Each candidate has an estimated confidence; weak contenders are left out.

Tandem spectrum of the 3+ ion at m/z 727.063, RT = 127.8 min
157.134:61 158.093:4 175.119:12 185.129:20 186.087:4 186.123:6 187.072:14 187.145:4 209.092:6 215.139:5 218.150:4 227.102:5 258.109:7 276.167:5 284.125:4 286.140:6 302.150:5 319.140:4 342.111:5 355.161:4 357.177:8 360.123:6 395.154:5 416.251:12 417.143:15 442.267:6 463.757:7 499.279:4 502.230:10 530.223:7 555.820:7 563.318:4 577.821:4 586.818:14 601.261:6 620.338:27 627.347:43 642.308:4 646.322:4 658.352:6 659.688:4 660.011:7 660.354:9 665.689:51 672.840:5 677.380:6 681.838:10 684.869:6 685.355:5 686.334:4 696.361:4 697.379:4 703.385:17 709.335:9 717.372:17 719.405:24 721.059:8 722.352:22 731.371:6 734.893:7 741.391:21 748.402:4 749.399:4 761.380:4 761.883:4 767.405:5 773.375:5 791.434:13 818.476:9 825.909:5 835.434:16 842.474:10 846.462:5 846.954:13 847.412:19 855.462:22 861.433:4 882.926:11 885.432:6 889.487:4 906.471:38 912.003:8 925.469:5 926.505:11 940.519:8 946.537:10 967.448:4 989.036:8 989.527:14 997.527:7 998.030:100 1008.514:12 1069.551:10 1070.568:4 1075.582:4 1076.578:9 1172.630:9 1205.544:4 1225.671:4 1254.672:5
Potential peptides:
  ALN[Deamidated]GIQLDKDLAGKNPNPTAK (prob. 99%)
Modifications: deamidation on N3
Formula: C94H159N27O32
Intensity explained: 45%
Backbone bonds with an ion: 15 of 20
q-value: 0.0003
Precursor neutral mass: 2178.167 Da
Ions assigned: 218.150: y2+, 416.251: y4+, 627.347: y6+, 741.391: y7+, 926.505: y9+, 463.757: y9++, 499.279: y10++, 555.820: y11++, 677.380: y13++, 734.893: y14++, 791.434: y15++, 855.462: y16++, 912.003: y17++, 940.519: y18++, 998.030: y19++, 665.689: y19+++, 703.385: y20+++, 185.129: b2+, 357.177: b4+, 1069.551: b10+, 846.462: y16-H2O++, 846.954: y16-NH3++, 157.134: a2+, 721.059: prec-H2O+++, 186.123: internal GK, 286.140: internal LN[Deamidated]G

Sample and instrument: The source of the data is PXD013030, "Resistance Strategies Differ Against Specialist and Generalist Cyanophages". Experimental condition: organism: Synechococcus; treatment: cyanophage infection. The protein sample was treated with trypsin for digestion. Mass spectrometer: Q Exactive. Fragmentation method: HCD.